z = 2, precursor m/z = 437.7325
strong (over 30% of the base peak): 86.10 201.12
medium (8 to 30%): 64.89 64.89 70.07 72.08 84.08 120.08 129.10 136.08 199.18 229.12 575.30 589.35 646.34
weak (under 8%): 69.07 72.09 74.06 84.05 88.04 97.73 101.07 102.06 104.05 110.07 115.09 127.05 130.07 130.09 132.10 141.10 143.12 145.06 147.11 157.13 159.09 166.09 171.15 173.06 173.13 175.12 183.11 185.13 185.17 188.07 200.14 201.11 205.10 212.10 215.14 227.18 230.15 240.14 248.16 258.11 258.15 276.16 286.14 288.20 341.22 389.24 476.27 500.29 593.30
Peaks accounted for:
147.11,y1
276.16,y2
389.24,y3
575.30,y5
646.34,y6
229.12,b2
129.10,y1-H2O
130.09,y1-NH3
258.15,y2-H2O
88.04,a1
201.12,a2
157.13,internal LA-CO
185.13,internal LA
258.11,internal AGE
84.05,Imm-E-H2O
84.08,Imm-K-NH3
86.10,Imm-L/I
102.06,Imm-E
What it could be: {"DLAGEIEK": 0.95}
Elemental formula: C37H63N9O15 | Precursor mass error: +7.0 ppm | Cleavages seen: 5 of 7 | Taxon: Nematostella vectensis | Order taken from the database: D1-L2, G4-E5

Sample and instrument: Derived from Nematostella vectensis. Experimental condition: material: whole polyps (3 females pooled); strain: North Carolina population; treatment: control (20 °C, normal conditions). The peptides come from proteins digested with trypsin. Instrument = Q Exactive; fragmentation = HCD.